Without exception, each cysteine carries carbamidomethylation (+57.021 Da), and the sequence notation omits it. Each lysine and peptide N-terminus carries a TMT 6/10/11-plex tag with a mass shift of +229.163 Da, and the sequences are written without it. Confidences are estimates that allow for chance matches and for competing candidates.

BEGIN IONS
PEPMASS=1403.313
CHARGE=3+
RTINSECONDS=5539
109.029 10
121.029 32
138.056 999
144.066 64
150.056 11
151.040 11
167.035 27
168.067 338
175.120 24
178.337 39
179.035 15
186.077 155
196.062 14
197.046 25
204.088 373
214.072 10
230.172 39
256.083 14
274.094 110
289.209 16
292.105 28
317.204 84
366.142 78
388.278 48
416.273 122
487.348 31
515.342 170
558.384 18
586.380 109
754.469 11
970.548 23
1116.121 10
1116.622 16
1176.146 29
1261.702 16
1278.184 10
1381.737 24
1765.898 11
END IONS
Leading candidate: no peptide assigned
Precursor neutral mass: 4206.917 Da

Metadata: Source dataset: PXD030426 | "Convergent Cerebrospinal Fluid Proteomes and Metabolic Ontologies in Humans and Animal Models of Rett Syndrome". Species in the dataset: Homo sapiens and Rattus norvegicus. Proteolysis: trypsin. The peptide ions were fragmented by HCD; the mass spectrometer was Orbitrap Fusion Lumos.